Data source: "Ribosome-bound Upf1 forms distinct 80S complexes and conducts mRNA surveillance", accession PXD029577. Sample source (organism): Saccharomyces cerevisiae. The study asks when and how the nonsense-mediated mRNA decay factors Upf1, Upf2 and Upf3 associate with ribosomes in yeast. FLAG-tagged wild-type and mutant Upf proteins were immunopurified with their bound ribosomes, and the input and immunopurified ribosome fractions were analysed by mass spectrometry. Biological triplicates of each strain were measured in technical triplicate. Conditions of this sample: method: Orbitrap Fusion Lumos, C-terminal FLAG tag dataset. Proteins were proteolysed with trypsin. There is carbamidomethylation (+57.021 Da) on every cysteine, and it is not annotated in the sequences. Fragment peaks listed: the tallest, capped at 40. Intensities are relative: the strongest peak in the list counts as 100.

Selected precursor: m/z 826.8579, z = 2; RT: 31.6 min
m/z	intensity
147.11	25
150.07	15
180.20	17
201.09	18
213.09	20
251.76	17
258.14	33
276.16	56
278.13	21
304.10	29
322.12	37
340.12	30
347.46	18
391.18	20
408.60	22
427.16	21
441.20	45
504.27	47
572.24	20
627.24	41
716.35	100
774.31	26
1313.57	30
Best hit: DSHSAEFYPDIDEK [0.99]
PTMs: none
Molecular formula: C72H101N17O28
Error: +0.6 ppm
Residues the ladder does not order: D1-H3, A5-E6, P9-D10
Peaks accounted for: 147.11 y1, 201.09 int. AE, 213.09 int. PD, 258.14 y2-H2O, 276.16 y2, 322.12 b3-H2O, 340.12 b3, 391.18 y3, 427.16 b4, 441.20 int. PDID, 504.27 y4, 627.24 b6, 716.35 y6, 774.31 b7